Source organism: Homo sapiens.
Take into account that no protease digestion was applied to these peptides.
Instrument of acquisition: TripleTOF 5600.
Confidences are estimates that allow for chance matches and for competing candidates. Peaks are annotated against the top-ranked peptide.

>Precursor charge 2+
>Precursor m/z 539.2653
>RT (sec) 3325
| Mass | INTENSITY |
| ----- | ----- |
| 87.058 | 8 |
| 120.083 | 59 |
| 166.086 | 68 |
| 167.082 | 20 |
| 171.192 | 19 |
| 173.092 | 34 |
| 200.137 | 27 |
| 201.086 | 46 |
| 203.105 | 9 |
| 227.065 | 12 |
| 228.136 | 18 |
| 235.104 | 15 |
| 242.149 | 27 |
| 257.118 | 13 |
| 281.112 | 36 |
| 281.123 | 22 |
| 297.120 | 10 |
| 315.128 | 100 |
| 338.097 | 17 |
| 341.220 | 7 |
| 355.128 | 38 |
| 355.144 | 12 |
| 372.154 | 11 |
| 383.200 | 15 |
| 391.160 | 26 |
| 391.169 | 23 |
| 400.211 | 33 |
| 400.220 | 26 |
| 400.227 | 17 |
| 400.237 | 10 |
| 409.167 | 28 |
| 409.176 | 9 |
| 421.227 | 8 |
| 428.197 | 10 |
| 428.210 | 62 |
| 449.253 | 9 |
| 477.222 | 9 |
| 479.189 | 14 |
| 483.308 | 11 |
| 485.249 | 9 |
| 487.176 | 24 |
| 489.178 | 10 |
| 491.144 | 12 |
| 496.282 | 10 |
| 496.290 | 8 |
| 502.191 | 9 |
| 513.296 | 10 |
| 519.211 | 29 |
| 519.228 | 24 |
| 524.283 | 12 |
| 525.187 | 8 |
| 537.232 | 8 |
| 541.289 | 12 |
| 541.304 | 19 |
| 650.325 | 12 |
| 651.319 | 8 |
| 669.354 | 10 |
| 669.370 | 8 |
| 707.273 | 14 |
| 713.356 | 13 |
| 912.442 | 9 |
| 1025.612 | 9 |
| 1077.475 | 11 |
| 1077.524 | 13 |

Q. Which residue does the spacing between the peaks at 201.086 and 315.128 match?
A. Taking the difference yields 114.042, in agreement with asparagine (N), residue mass 114.043.

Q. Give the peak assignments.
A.
* 166.086 = y1
* 281.112 = y2
* 409.176 = y3
* 537.232 = y4
* 650.325 = y5
* 201.086 = b2
* 315.128 = b3
* 428.210 = b4
* 541.304 = b5
* 669.354 = b6
* 912.442 = b8
* 391.160 = y3-H2O
* 519.228 = y4-H2O
* 297.120 = b3-H2O
* 173.092 = a2
* 400.220 = a4
* 1077.524 = precursor
* 200.137 = int. NI-CO
* 228.136 = int. NI
* 242.149 = int. LQ
* 341.220 = int. NIL
* 372.154 = int. QQD
* 120.083 = imm F

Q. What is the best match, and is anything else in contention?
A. AENILQQDF (prob. 99%)

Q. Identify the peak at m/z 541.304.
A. The signal at m/z 541.304 is annotated b5: the first 5 residues (AENIL), charge 1+.

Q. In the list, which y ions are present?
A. y1, y2, y3, y4 and y5.

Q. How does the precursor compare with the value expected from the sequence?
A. The m/z should be 539.2642 in theory, so the error is +2.0 ppm.

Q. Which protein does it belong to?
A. Polyribonucleotide nucleotidyltransferase 1, mitochondrial (PNPT1, Q8TCS8), residues 233 to 241.